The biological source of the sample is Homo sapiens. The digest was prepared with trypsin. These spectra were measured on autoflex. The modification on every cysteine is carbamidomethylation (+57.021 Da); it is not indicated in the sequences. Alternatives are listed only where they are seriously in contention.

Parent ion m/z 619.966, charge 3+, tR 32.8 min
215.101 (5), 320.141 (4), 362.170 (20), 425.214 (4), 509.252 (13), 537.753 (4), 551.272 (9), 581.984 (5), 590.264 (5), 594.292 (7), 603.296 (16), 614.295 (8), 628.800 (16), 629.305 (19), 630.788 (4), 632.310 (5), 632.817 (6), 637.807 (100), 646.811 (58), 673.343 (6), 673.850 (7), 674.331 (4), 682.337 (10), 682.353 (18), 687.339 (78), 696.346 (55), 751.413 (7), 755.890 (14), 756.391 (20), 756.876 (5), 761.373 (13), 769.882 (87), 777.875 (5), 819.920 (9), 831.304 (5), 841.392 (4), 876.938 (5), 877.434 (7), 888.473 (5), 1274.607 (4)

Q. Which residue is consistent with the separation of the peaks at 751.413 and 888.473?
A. Observed difference: 137.060. Matching residue: histidine (H). Residue mass: 137.059.

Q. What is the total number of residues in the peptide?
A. Length: 17 residues.

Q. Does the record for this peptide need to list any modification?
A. The answer is no.

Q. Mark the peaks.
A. y3 +VDS 320.141, y8 841.392, b7 751.413, b8 +H 888.473, b9^2 +E 509.252, b11^2 +TS 603.296, b12^2 +S 646.811, b13^2 +V 696.346, b14^2 +F 769.882, b16^2 +VD 876.938, b10-NH3^2 551.272, b11-H2O^2 594.292, b12-H2O 1274.607, b12-H2O^2 637.807, b13-H2O^2 687.339, b14-NH3^2 761.373, parent-NH3^3 614.295, internal VD 215.101, internal FVD 362.170, b16^2 iso1 877.434

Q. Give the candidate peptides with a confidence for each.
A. LVSNHSLHETSSVFVDS
Assignment confidence: confident

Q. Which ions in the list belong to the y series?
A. y3 and y8.

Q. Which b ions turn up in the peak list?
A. b7, b8, b9, b11, b12, b13, b14 and b16.